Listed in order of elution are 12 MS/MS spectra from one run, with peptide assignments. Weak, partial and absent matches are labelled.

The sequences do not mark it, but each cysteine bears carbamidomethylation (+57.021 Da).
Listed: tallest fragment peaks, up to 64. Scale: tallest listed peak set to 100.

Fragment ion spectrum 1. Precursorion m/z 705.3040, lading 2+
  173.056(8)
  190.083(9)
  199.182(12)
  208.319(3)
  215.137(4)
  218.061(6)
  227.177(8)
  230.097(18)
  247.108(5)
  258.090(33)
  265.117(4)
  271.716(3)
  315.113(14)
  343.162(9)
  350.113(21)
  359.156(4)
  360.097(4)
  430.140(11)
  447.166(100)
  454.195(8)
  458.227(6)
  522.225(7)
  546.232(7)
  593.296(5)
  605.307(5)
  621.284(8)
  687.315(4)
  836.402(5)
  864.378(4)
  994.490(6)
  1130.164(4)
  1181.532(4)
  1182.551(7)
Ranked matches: unassigned

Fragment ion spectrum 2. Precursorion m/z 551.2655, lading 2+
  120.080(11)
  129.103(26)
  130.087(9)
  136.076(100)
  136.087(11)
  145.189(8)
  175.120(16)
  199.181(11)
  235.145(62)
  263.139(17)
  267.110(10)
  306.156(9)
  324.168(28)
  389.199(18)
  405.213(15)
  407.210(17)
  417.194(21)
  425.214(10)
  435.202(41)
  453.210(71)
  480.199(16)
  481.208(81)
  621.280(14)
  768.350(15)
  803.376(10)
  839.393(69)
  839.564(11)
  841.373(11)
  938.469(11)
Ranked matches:
1. YVEDGLSYR - likely
Peak assignments:
136.076	Imm-Y
175.120	y1
235.145	a2
263.139	b2
407.210	y3-H2O
425.214	y3
839.393	y7
938.469	y8

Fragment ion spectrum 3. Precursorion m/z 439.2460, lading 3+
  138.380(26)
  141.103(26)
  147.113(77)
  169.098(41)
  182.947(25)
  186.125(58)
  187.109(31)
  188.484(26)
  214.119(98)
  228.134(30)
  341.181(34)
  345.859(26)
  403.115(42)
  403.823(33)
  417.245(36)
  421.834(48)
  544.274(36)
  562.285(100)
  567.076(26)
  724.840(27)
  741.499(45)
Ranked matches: no reliable match

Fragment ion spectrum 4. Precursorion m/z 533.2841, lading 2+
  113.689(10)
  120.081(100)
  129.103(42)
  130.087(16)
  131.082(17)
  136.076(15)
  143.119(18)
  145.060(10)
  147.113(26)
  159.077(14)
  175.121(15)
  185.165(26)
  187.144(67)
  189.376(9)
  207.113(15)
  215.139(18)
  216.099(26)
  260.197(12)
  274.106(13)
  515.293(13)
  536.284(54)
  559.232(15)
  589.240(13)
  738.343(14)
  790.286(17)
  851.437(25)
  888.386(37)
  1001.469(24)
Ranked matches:
1. TLLSDPTYR - likely
Peak assignments:
136.076	Imm-Y
175.121	y1
187.144	a2
215.139	b2
536.284	y4
738.343	y6

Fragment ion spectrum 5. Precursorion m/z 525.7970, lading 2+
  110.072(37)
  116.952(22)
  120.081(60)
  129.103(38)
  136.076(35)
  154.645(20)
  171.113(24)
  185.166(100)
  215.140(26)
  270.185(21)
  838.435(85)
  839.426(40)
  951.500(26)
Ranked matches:
1. VIGDYDIKK - likely
Peak assignments:
129.103	y1-H2O
136.076	Imm-Y
171.113	internal IG
185.166	a2
270.185	b3
838.435	y7
951.500	y8

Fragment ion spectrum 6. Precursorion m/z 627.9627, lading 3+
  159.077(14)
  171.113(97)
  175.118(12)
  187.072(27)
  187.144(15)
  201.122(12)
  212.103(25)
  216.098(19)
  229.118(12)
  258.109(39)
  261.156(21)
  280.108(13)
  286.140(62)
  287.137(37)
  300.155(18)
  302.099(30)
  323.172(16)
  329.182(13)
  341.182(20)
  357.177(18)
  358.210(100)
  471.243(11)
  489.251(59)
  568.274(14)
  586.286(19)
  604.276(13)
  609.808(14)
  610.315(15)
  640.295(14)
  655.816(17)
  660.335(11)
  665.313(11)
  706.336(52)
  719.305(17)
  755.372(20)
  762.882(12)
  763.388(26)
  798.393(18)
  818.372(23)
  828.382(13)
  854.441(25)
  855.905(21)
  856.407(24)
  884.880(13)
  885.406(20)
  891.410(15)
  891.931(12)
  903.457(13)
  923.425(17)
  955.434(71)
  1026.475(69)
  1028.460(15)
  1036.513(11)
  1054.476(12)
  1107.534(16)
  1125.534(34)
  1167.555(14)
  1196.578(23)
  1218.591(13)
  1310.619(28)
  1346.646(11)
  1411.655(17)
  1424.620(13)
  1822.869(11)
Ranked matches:
1. IDCFQSDIDKLENER - probable
Calculated monoisotopic mass: 1880.8574 Da
Precursor error: +4.7 ppm
Order taken from the database: C3-F4, S6-I8, D9-K10, L11-E14
Peak assignments:
175.118	y1
201.122	a2
229.118	b2
287.137	y2-NH3
609.808	y10 2+
610.315	y10 2+ M+1
660.335	y5
665.313	y11-NH3 2+
818.372	y13-H2O 2+
884.880	y14 2+
903.457	y7
1218.591	y10
1346.646	y11

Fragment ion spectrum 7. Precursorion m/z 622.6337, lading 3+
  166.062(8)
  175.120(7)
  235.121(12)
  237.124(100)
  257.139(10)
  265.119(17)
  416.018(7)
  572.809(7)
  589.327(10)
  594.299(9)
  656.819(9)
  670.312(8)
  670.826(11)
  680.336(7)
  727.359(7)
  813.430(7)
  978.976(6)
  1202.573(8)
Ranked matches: none found

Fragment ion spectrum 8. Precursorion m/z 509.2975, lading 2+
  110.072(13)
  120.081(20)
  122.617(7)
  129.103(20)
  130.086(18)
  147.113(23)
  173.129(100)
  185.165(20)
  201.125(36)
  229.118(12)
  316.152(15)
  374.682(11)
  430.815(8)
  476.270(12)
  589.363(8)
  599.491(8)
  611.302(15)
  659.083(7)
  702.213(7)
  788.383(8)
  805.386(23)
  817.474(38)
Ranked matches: unassigned

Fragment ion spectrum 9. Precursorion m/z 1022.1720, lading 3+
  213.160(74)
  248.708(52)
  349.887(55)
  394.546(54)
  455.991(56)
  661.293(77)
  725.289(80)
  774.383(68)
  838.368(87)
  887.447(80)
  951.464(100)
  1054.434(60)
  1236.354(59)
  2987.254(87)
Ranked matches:
1. VLYDAEISQIHQSVTDTNVILSM[+15.9949]DNSR - possible
Peak assignments:
213.160	b2
661.293	y6-CH4SO
725.289	y6
838.368	y7
951.464	y8

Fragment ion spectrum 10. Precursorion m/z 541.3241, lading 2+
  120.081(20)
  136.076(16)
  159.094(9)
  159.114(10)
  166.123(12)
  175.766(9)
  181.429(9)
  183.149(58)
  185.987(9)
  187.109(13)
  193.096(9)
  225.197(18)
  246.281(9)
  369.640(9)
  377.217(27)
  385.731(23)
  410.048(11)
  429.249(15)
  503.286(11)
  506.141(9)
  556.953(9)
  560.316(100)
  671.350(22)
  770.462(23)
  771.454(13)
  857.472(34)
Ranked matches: unknown

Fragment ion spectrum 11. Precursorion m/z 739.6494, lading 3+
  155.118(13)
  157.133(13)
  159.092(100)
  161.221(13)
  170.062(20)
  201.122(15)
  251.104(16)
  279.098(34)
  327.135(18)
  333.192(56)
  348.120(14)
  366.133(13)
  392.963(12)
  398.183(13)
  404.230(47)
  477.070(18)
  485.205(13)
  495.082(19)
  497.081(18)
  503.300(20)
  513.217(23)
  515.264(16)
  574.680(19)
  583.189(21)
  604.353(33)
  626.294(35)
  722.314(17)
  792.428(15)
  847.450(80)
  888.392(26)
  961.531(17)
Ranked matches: unassigned

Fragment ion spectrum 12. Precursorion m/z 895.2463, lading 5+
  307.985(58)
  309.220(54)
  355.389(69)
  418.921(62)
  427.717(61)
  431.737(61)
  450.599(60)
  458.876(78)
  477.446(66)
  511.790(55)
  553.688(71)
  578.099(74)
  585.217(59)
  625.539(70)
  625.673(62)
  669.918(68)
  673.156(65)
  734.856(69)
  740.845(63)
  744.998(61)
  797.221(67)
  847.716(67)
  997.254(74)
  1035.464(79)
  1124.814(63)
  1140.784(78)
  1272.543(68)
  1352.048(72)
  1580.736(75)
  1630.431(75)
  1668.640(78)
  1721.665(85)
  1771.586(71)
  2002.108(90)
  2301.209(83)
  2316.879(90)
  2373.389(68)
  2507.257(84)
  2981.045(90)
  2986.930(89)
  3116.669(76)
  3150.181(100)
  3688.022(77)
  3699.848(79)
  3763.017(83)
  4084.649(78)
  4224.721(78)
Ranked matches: no confident match

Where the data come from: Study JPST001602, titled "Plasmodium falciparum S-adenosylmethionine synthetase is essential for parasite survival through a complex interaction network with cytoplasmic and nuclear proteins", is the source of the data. Proteins were subjected to digestion with trypsin. The experiment used HCD for fragmentation.